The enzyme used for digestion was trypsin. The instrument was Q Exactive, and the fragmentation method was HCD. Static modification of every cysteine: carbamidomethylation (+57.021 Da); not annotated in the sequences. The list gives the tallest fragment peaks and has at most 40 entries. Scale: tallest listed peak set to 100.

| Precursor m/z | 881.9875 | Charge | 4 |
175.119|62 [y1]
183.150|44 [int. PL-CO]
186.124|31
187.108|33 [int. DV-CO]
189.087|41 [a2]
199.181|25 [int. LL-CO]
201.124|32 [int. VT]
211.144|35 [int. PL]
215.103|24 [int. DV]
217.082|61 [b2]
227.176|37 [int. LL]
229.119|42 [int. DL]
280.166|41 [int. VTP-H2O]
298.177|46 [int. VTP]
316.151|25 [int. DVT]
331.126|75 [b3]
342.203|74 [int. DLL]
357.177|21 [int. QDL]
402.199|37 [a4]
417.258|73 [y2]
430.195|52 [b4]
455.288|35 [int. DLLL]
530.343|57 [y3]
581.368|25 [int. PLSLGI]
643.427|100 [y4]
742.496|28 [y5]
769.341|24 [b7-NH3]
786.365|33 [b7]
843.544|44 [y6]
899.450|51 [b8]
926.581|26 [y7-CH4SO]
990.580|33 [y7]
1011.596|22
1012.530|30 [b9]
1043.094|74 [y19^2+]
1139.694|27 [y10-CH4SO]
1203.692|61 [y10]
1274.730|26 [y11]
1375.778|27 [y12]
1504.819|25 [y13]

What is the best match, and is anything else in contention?
SENVQDLLLLDVTPLSLGIETAGGVM[+15.9949]TVLIK[+114.0429]R [0.99]